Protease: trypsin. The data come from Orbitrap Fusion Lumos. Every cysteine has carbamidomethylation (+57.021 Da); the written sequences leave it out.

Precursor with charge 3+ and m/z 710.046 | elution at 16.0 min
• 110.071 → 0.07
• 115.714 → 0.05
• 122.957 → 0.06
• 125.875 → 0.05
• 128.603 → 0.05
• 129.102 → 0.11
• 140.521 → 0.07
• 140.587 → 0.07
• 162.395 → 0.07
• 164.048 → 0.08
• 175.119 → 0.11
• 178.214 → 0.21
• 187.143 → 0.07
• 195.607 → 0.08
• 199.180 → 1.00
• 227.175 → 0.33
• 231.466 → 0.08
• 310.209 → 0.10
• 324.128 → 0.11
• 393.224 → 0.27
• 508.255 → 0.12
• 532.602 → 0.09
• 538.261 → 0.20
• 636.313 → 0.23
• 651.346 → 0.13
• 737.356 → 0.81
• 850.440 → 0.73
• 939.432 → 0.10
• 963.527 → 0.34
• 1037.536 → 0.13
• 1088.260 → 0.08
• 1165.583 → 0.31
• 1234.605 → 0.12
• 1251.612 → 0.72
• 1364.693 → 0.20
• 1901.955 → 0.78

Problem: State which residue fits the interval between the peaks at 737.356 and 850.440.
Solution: With a residue mass of 113.084, leucine or isoleucine (L/I) matches the gap of 113.084.

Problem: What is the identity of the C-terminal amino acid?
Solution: That is arginine (R).

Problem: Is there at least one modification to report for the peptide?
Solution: No, none.

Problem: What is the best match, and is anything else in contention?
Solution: LITLADHICQIITQDFAR
Match confidence: 99%

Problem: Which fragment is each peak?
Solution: 110.071 is H immonium, 175.119 is y1, 199.180 is a2, 227.175 is b2, 310.209 is b3-H2O, 324.128 is int ADH, 393.224 is y3, 508.255 is y4, 636.313 is y5, 737.356 is y6, 850.440 is y7, 963.527 is y8, 1037.536 is b9, 1165.583 is b10, 1234.605 is y10-NH3, 1251.612 is y10, 1364.693 is y11, 1901.955 is y16

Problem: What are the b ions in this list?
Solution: b2, b9 and b10.

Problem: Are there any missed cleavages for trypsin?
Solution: Zero missed sites.